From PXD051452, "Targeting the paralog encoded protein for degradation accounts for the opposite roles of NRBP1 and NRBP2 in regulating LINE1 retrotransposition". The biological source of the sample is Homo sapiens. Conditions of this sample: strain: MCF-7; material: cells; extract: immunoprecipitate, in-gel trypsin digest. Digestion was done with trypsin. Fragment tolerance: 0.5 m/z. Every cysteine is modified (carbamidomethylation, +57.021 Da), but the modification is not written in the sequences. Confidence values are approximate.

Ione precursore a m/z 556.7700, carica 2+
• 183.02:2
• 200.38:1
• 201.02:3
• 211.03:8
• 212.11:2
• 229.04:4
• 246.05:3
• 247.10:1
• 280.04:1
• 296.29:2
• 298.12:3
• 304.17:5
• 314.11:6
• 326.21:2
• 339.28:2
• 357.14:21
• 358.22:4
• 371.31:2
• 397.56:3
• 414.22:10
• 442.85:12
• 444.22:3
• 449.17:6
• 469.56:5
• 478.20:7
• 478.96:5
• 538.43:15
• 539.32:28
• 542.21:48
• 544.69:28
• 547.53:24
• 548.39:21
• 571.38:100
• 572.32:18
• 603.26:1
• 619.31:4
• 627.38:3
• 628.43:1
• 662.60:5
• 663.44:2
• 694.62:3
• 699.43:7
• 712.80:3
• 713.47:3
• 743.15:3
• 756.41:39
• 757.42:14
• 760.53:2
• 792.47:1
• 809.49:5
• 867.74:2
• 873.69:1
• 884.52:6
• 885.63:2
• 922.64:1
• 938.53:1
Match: [Acetyl]-DAQGQPGLER
ID confidence: fairly confident
Runners-up: -
Mods: acetylation on the N-terminus
Calculated monoisotopic mass: 1111.5258 Da
Error: -0.3 ppm
Matched intensity: 64%
Source protein: Protein transport protein Sec16A (SEC16A, O15027)
Neutral mass: 1111.525 Da
Interpreted peaks: 201.02 a(2) | 211.03 b(2)-H2O | 229.04 b(2) | 304.17 y(2) | 339.28 b(3)-H2O | 357.14 b(3) | 358.22 b(3) iso1 | 414.22 b(4) | 442.85 y(8) 2+ | 542.21 b(5) | 547.53 prec-H2O 2+ | 571.38 y(5) | 572.32 y(5) iso1 | 699.43 y(6) | 756.41 y(7) | 757.42 y(7) iso1 | 809.49 b(8) | 884.52 y(8) | 885.63 y(8) iso1